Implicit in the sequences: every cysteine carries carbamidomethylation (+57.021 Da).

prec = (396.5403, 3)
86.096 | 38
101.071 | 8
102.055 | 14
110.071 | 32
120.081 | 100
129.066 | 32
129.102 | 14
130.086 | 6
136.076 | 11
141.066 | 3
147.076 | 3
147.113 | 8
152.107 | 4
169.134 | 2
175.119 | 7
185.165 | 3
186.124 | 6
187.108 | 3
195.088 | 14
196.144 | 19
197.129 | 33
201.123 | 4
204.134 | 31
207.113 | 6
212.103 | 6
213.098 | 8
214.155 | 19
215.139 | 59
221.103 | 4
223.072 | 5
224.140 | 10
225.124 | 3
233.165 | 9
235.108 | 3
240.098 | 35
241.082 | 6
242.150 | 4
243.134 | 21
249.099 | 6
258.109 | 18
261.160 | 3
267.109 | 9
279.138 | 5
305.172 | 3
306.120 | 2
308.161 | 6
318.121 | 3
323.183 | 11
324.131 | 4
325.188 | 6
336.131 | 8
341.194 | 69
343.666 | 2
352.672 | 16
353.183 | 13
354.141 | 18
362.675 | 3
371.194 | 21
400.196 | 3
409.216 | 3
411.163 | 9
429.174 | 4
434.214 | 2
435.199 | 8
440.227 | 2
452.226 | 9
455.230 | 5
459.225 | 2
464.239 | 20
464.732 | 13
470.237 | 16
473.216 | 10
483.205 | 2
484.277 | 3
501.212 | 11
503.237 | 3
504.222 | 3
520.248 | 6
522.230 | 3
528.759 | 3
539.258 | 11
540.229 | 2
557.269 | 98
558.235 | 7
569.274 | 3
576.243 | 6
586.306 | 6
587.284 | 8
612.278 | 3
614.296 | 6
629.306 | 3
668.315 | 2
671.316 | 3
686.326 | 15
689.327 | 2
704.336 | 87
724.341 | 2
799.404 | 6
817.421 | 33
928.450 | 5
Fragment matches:
86.096	immonium L/I
101.071	immonium Q
102.055	immonium E
110.071	immonium H
120.081	immonium F
129.102	y1-H2O
130.086	y1-NH3
147.113	y1
186.124	y2-H2O
187.108	y2-NH3
195.088	int. HG
204.134	y2
207.113	int. FS-CO
214.155	int. QL-CO
215.139	a2
225.124	b2-H2O
233.165	int. LF-CO
235.108	int. FS
240.098	int. EQ-H2O
242.150	int. QL
243.134	b2
249.099	int. EH-H2O
258.109	int. EQ
261.160	int. LF
267.109	int. EH
279.138	y5^2
306.120	int. EHG-H2O
323.183	y3-H2O
324.131	int. EHG
336.131	int. SEH-H2O
341.194	y3
343.666	y6-H2O^2
352.672	y6^2
353.183	b3-H2O
354.141	int. SEH
371.194	b3
409.216	y7^2
411.163	int. SEHG
452.226	y4-H2O
464.239	y8-H2O^2
464.732	y8-NH3^2
470.237	y4
484.277	b4
501.212	int. FSEH
528.759	y9-H2O^2
539.258	y5-H2O
557.269	y5
686.326	y6-H2O
704.336	y6
799.404	y7-H2O
817.421	y7
928.450	y8-NH3
Candidates:
* LEQLFSEHGK (99%)
Mass error: +0.7 ppm | Intensity explained: 77% | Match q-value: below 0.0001 | Protein's organism: Pisum sativum | Residues the ladder does not order: L1-E2

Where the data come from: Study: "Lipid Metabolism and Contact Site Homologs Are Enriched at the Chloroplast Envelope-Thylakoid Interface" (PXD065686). This one is from Lathyrus oleraceus. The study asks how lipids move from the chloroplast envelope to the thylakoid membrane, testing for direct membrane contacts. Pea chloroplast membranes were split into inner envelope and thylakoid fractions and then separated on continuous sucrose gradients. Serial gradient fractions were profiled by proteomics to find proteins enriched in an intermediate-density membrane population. Experimental condition: material: chloroplast membrane fraction; extract: sucrose gradient membrane fraction, in-gel tryptic digest. Protein cleavage by trypsin. The peptides were measured on Orbitrap Eclipse.